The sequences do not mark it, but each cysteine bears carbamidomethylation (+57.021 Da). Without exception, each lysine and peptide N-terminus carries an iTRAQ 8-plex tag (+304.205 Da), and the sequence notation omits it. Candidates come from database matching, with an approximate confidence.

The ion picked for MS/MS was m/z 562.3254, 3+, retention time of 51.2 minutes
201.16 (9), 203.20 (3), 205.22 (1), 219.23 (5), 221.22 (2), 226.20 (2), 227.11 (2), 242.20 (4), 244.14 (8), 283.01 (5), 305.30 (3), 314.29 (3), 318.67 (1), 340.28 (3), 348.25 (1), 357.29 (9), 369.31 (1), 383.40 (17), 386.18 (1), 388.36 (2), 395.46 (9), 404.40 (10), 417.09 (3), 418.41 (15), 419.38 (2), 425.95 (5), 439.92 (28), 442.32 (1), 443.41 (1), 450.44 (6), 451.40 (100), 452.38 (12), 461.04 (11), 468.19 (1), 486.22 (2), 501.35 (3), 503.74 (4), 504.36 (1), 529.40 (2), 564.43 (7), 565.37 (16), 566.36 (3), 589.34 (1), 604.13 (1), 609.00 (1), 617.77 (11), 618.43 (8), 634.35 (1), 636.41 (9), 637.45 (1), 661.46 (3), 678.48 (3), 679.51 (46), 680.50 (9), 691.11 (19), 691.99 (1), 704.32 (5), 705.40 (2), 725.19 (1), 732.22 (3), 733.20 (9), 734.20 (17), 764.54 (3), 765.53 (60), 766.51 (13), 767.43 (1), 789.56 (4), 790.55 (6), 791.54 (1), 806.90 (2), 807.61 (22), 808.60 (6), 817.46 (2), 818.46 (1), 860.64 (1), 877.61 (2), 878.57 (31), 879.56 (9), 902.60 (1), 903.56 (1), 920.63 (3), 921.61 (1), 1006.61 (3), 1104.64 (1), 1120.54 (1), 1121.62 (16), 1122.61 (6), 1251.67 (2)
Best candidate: LM[Oxidation]AEIQDLK
ID confidence: very likely
Modifications: oxidation on M2 | Molecular formula: C60[13C]14H129N17[15N]2O22S | Calculated monoisotopic mass: 1683.9691 Da | Explained intensity: 73% | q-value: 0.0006
Fragment ions: 340.28 is y3++, 383.40 is b4++, 395.46 is y4-H2O++, 404.40 is y4++, 418.41 is b1, 419.38 is b1 isotope, 439.92 is b5++, 451.40 is y1, 452.38 is y1 isotope, 461.04 is y5++, 564.43 is y2, 565.37 is b2, 566.36 is b2 isotope, 617.77 is b8++, 636.41 is b3, 637.45 is b3 isotope, 661.46 is y3-H2O, 679.51 is y3, 680.50 is y3 isotope, 765.53 is b4, 766.51 is b4 isotope, 789.56 is y4-H2O, 790.55 is y4-NH3, 791.54 is y4-NH3 isotope, 807.61 is y4, 808.60 is y4 isotope, 878.57 is b5, 879.56 is b5 isotope, 920.63 is y5, 921.61 is y5 isotope, 1006.61 is b6, 1121.62 is b7, 1122.61 is b7 isotope

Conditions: Species sampled: Rattus rattus. Conditions of this sample: material: INS-1E insulinoma cells; strain: INS-1E. Proteins were digested with trypsin. The instrument in this experiment was LTQ Orbitrap Velos; ions were fragmented by CID. The fragment scans are low resolution (about ±0.5 m/z).